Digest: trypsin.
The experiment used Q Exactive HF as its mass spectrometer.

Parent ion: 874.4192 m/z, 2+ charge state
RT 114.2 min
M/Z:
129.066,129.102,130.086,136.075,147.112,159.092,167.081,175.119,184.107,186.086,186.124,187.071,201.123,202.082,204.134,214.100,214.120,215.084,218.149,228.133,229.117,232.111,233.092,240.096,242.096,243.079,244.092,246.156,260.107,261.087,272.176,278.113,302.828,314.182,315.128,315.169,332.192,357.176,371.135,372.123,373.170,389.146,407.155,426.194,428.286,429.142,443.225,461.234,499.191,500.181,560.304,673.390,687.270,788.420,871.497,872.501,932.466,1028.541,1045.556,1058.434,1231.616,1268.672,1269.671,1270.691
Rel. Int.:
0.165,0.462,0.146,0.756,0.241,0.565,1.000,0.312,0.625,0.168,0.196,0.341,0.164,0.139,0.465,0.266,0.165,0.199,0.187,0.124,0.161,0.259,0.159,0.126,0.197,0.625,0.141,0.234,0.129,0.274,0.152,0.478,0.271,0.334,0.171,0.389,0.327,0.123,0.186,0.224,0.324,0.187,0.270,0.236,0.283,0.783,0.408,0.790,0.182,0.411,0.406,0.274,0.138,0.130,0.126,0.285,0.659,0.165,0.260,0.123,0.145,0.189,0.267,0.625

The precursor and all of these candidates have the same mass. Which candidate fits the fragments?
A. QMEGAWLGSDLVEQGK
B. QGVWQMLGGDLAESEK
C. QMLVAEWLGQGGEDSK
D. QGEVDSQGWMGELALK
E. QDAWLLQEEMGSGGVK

Option: A; peptide: QMEGAWLGSDLVEQGK.

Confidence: 99%
Ion assignments: 129.066 -> int GA, 129.102 -> y1-H2O, 130.086 -> y1-NH3, 147.112 -> y1, 159.092 -> immonium W, 186.086 -> int QG, 186.124 -> y2-H2O, 187.071 -> int EG, 201.123 -> int DL-CO, 204.134 -> y2, 229.117 -> int DL, 232.111 -> a2, 242.096 -> b2-H2O, 243.079 -> b2-NH3, 260.107 -> b2, 261.087 -> int ME, 314.182 -> y3-H2O, 315.128 -> int EQG, 315.169 -> y3-NH3, 332.192 -> y3, 357.176 -> int VEQ, 371.135 -> b3-H2O, 372.123 -> b3-NH3, 373.170 -> int LGSD, 389.146 -> b3, 429.142 -> b4-NH3, 443.225 -> y4-H2O, 461.234 -> y4, 499.191 -> b5-H2O, 500.181 -> b5-NH3, 560.304 -> y5, 673.390 -> y6, 788.420 -> y7, 932.466 -> y9, 1028.541 -> y10-NH3, 1045.556 -> y10, 1058.434 -> b10-NH3, 1231.616 -> y11